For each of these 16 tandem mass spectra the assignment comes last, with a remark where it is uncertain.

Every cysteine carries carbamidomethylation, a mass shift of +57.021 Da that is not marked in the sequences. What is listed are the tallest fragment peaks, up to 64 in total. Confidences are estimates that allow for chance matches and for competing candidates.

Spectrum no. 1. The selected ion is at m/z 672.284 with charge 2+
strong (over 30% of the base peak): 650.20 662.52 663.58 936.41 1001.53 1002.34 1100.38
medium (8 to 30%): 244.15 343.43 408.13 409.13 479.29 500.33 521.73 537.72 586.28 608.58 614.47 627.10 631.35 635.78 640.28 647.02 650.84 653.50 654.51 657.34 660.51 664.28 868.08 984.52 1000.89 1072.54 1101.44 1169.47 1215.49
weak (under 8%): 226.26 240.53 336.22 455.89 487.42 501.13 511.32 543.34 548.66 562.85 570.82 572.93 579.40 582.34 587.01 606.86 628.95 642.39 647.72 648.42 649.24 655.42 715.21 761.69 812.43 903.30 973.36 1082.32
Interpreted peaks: 244.15: y2, 640.28: y5, 572.93: y10²⁺, 1215.49: y11, 608.58: y11²⁺, 1100.38: b11, 226.26: y2-H2O, 1082.32: b11-H2O, 973.36: a10, 1169.47: a12, 663.58: precursor-H2O²⁺, 1101.44: b11 isotope
Peptide: AGAADFGNCDVPK, carrying a sodium ion in place of a proton (+21.982 Da) at an undetermined site
Posterior probability: 0.90
Protein match: Uncharacterized protein (M408DRAFT_332880, A0A0C2W4E4); Taxon: Serendipita vermifera

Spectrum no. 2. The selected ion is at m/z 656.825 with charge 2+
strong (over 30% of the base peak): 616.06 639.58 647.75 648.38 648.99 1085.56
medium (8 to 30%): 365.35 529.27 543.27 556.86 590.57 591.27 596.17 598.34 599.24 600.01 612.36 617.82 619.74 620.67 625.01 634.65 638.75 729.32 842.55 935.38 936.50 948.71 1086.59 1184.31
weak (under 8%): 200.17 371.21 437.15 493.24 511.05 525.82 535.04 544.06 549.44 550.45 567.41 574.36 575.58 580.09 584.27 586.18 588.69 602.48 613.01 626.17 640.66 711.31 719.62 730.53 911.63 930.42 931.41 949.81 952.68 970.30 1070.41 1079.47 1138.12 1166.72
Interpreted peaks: 529.27: y5, 616.06: y6, 729.32: y7, 365.35: y7²⁺, 842.55: y8, 1085.56: y10, 543.27: y10²⁺, 600.01: y11²⁺, 584.27: b5, 935.38: b8, 1079.47: b10, 598.34: y6-H2O, 711.31: y7-H2O, 567.41: b5-NH3, 200.17: a2, 647.75: precursor-H2O²⁺, 599.24: y6-H2O isotope, 936.50: b8 isotope, 1086.59: y10 isotope
Peptide: NIDQLISEGSSK with a sodium ion in place of a proton (+21.982 Da) (unlocalised)
Posterior probability: 0.90
Protein match: 60S acidic ribosomal protein P2 (M408DRAFT_12672, A0A0C2W484); Taxon: Serendipita vermifera

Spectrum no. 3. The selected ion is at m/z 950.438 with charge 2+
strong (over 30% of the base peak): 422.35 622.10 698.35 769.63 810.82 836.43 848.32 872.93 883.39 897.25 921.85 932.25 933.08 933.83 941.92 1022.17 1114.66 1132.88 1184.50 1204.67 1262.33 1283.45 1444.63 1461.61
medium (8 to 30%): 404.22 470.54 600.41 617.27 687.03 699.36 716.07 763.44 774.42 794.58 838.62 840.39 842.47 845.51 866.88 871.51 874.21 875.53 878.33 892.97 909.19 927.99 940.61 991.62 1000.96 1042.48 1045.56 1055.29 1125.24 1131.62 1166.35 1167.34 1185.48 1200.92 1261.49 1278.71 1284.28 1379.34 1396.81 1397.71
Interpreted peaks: 422.35: y3, 622.10: y5, 769.63: y6, 840.39: y7, 1184.50: y10, 1283.45: y11, 1396.81: y12, 892.97: y16²⁺, 617.27: b6, 845.51: b8, 1131.62: b11, 1278.71: b12, 404.22: y3-H2O, 600.41: b6-NH3, 698.35: b7-H2O, 1042.48: b10-H2O, 1261.49: b12-NH3, 1185.48: y10 isotope, 1284.28: y11 isotope
Peptide: N(deam)GDESLVENTAFTVQM(ox)K
Posterior probability: 0.95
Cleavages seen: 9 of 16; Protein match: Uncharacterized protein (M408DRAFT_29148, A0A0C2WX87); Taxon: Serendipita vermifera

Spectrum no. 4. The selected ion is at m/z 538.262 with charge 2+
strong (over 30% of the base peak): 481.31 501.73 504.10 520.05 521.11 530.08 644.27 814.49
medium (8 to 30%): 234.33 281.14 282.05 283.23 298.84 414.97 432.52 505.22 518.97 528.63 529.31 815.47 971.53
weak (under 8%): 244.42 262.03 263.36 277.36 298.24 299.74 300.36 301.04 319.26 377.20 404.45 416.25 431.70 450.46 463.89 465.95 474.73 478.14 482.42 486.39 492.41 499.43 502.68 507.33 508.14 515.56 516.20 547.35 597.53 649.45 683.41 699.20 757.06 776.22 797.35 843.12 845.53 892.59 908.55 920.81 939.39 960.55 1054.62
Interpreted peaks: 644.27: y6, 814.49: y8, 481.31: y9²⁺, 262.03: b2, 319.26: b3, 432.52: b4, 547.35: b5, 797.35: y8-NH3, 301.04: b3-H2O, 234.33: a2
Peptide: NFGLN(deam)NGNPK
Posterior probability: 0.40
Other candidates: NFGLNNGN(deam)PK, probability 0.30; NFGLNN(deam)GNPK, probability 0.20
Protein match: GMC oxidoreductase (M408DRAFT_333991, A0A0C2W1K5); Taxon: Serendipita vermifera

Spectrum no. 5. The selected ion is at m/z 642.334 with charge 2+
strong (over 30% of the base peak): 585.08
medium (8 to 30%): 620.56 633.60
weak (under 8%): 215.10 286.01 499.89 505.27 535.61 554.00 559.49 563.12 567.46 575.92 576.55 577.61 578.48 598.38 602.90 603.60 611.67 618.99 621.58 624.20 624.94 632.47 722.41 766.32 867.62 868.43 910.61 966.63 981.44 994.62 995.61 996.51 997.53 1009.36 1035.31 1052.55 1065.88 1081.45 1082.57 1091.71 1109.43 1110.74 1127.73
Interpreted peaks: no ion series assigned
Peptide: none found

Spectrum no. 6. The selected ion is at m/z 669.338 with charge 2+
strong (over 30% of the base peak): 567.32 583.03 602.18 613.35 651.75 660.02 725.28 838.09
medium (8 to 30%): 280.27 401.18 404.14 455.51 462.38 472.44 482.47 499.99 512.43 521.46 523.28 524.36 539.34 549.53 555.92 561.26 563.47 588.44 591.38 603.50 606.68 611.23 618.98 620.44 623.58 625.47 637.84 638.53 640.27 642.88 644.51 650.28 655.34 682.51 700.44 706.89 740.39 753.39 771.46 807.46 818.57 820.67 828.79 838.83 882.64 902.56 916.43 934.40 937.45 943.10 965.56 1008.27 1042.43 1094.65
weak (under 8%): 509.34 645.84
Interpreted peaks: 404.14: y3, 567.32: y4, 725.28: y6, 838.09: y7, 937.45: y8, 561.26: y10²⁺, 618.98: y11²⁺, 401.18: b4, 613.35: b6, 700.44: b7, 771.46: b8, 934.40: b9, 753.39: b8-H2O, 916.43: b9-H2O, 660.02: precursor-H2O²⁺
Peptide: TDLAVLSAYNN(deam)R
Posterior probability: 0.85
Other candidates: TDLAVLSAYN(deam)NR, probability 0.15
Cleavages seen: 8 of 11; Protein match: Peptide hydrolase (M408DRAFT_73840, A0A0C3B2S6); Taxon: Serendipita vermifera

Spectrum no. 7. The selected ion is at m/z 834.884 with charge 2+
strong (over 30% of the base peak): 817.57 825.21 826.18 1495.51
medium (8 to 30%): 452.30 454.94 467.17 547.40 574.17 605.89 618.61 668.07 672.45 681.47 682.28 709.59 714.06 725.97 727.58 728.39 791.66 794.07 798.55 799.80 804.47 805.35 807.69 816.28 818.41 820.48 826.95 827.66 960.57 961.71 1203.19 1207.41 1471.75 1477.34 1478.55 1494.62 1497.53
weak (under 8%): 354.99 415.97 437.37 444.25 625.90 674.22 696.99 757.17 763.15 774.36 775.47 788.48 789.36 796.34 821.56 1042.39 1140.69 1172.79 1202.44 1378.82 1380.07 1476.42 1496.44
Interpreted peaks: 674.22: y6, 437.37: y8²⁺, 960.57: y9, 1202.44: y11, 727.58: y14²⁺, 791.66: y15²⁺, 467.17: b5, 709.59: b7, 796.34: b8, 1494.62: b15, 1378.82: y13-H2O, 681.47: a7 or b14-H2O²⁺, 826.18: precursor-H2O²⁺, 961.71: y9 isotope
Peptide: SKGGDIESQANAAQDR + a sodium ion in place of a proton (+21.982 Da) (site open)
Posterior probability: 0.90
Protein match: Transaldolase (M408DRAFT_67204, A0A0C2XL39); Taxon: Serendipita vermifera

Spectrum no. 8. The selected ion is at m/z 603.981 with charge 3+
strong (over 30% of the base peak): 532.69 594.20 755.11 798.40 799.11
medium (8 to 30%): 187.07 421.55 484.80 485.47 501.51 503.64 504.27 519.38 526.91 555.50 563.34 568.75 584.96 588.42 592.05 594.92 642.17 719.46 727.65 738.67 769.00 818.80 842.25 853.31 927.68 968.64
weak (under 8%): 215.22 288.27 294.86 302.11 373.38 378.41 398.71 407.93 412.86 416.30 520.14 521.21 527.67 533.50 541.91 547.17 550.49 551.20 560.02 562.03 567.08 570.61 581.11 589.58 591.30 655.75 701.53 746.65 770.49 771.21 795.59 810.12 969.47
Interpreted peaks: no ion series assigned
Peptide: unidentified

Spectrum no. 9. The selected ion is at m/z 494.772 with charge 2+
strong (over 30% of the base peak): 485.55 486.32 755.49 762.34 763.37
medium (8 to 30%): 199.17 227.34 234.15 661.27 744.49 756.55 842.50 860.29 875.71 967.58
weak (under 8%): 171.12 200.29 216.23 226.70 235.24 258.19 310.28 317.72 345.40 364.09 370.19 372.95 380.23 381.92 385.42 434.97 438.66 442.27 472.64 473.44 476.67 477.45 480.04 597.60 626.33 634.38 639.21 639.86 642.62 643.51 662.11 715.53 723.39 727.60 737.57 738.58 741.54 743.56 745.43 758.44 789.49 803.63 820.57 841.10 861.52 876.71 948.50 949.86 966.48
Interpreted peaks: 234.15: y2, 661.27: y5, 762.34: y6, 381.92: y6²⁺, 875.71: y7, 227.34: b2, 755.49: b6, 842.50: b7, 744.49: y6-H2O, 473.44: b4-H2O, 737.57: b6-H2O, 199.17: a2, 485.55: precursor-H2O²⁺, 662.11: y5 isotope, 738.58: b6-H2O isotope, 756.55: b6 isotope, 763.37: y6 isotope, 876.71: y7 isotope
Peptide: LLTYLESK, carrying a sodium ion in place of a proton (+21.982 Da) at an undetermined site
Posterior probability: 0.90
Protein match: chitin deacetylase (M408DRAFT_16846, A0A0C3B5V2); Taxon: Serendipita vermifera

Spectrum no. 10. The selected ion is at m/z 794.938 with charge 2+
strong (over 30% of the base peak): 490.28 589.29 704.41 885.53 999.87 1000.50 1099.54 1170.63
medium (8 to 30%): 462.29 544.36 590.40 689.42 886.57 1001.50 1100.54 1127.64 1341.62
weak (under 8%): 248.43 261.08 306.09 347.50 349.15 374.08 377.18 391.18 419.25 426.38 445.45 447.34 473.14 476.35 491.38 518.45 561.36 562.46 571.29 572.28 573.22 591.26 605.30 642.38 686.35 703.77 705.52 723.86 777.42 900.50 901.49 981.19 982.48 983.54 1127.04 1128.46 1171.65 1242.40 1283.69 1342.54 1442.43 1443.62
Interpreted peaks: 462.29: y4, 689.42: y6, 885.53: y8, 1000.50: y9, 1099.54: y10, 1170.63: y11, 1283.69: y12, 642.38: y12²⁺, 723.86: y13²⁺, 306.09: b3, 419.25: b4, 490.28: b5, 589.29: b6, 704.41: b7, 900.50: b9, 1127.64: b11, 1341.62: b13, 686.35: b7-H2O, 391.18: a4, 561.36: a6, 491.38: b5 isotope, 705.52: b7 isotope, 886.57: y8 isotope, 901.49: b9 isotope, 1001.50: y9 isotope, 1100.54: y10 isotope, 1128.46: b11 isotope, 1171.65: y11 isotope, 1342.54: b13 isotope
Peptide: AAYLAVDPVVQDVTK
Posterior probability: 0.99
Cleavages seen: 9 of 14; Protein match: Extracellular metalloproteinase (M408DRAFT_93800, A0A0C3BBV4); Taxon: Serendipita vermifera

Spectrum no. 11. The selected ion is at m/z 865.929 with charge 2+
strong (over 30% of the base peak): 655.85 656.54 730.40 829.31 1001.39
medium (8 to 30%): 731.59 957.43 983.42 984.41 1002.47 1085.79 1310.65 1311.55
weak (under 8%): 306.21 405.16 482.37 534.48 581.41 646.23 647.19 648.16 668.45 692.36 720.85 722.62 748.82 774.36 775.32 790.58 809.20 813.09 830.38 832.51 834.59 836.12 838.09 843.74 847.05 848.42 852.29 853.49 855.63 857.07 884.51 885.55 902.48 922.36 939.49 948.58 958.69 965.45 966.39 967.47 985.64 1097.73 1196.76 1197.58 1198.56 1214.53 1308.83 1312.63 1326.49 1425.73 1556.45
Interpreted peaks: no ion series assigned
Peptide: unidentified

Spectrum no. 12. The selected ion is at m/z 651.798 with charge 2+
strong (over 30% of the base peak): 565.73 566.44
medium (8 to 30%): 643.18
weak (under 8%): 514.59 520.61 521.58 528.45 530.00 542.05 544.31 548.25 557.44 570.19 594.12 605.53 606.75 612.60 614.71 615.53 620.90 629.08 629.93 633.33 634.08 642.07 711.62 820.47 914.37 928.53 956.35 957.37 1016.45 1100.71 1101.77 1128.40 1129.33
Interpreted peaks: no ion series assigned
Peptide: unknown

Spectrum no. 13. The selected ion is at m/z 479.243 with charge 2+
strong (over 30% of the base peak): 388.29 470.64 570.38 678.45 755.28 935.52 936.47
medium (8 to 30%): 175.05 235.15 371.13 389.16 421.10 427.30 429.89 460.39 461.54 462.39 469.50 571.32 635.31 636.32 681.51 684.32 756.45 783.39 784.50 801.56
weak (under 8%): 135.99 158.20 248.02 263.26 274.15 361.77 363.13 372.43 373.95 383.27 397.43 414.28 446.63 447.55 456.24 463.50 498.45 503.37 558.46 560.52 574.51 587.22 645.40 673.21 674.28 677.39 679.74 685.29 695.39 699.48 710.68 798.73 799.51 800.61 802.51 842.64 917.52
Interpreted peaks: 175.05: y1, 274.15: y2, 388.29: y3, 695.39: y6, 429.89: y7²⁺, 570.38: b5, 684.32: b6, 783.39: b7, 158.20: y1-NH3, 371.13: y3-NH3, 677.39: y6-H2O, 235.15: a2, 470.64: precursor-H2O²⁺, 135.99: imm Y, 389.16: y3 isotope, 571.32: b5 isotope, 685.29: b6 isotope, 784.50: b7 isotope
Peptide: VYGLDNVR with a sodium ion in place of a proton (+21.982 Da) (unlocalised)
Posterior probability: 0.90
Protein match: GMC oxidoreductase (M408DRAFT_23834, A0A0C3B8J7); Taxon: Serendipita vermifera

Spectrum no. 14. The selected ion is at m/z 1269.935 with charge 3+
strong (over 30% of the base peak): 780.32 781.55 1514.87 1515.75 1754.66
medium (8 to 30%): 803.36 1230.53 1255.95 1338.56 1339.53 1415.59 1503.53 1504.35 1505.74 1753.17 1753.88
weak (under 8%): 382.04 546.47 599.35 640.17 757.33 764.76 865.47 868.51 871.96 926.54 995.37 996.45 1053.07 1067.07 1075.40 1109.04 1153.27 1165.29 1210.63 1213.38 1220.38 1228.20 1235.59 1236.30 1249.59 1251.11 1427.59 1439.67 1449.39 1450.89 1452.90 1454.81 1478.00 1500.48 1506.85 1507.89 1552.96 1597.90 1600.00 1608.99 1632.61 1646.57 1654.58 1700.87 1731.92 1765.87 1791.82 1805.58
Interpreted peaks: 780.32: y7, 1338.56: y13, 1452.90: y27²⁺, 1503.53: y28²⁺, 1552.96: y29²⁺, 1805.58: y33²⁺, 803.36: b7, 1235.59: b22²⁺, 1514.87: b28²⁺, 1753.17: b33²⁺, 1505.74: b28-H2O²⁺, 1230.53: y23²⁺ or y34-H2O³⁺, 1415.59: y26-NH3²⁺ or y26-H2O²⁺
Peptide: TPDYVQVTGFIQQDLINIDATDSGGELDPHGADQR + a sodium ion in place of a proton (+21.982 Da) (site open)
Posterior probability: 0.40

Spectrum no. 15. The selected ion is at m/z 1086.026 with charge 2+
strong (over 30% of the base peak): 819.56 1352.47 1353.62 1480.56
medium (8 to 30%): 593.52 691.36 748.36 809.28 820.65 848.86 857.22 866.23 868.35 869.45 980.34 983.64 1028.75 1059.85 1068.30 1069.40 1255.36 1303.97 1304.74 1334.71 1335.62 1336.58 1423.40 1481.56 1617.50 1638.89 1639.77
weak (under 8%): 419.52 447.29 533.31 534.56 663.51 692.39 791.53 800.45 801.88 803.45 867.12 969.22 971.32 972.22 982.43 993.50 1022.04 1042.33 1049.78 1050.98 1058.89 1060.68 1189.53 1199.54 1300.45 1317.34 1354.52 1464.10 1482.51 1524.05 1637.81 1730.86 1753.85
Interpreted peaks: 533.31: y5, 868.35: y8, 982.43: y9, 1255.36: y12, 1352.47: y13, 1423.40: y14, 1480.56: y15, 1617.50: y16, 809.28: y16²⁺, 1730.86: y17, 866.23: y17²⁺, 980.34: y19²⁺, 691.36: b6, 748.36: b7, 819.56: b8, 1189.53: b12, 1638.89: b16, 1335.62: y13-NH3, 663.51: a6, 791.53: a8, 692.39: b6 isotope, 820.65: b8 isotope, 869.45: y8 isotope, 1336.58: y13-NH3 isotope, 1353.62: y13 isotope, 1481.56: y15 isotope, 1639.77: b16 isotope
Peptide: VIIDLHGAPGSQ(deam)NGYDNSGQK
Posterior probability: 0.55
Other candidates: VIIDLHGAPGSQN(deam)GYDNSGQK, probability 0.40
Protein match: Glycoside hydrolase family 5 protein (M408DRAFT_327240, A0A0C2XSA6); Taxon: Serendipita vermifera

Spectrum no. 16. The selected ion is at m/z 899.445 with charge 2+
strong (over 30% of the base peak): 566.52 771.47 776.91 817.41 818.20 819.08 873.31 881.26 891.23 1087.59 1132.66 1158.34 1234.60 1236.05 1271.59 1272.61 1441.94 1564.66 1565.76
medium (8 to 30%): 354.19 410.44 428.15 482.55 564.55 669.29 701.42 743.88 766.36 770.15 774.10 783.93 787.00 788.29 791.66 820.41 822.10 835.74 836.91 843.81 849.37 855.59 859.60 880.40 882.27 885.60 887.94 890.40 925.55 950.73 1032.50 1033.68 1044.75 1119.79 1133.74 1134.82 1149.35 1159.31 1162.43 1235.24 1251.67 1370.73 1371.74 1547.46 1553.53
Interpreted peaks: no ion series assigned
Peptide: unknown

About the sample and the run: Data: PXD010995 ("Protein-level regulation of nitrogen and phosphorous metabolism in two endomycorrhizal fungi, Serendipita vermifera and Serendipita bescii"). Derived from Serendipita vermifera MAFF 305830. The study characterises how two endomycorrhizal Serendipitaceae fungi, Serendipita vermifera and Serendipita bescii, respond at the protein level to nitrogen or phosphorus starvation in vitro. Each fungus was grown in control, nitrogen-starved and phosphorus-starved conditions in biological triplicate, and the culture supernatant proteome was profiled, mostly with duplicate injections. Fungal material lysed in SDS buffer, proteins TCA-precipitated, denatured, reduced and trypsin-digested; peptides analysed by two-dimensional LC-MS/MS on an LTQ Orbitrap. Proteolysis: trypsin. Low-resolution MS/MS; allow 0.5 m/z on fragment masses.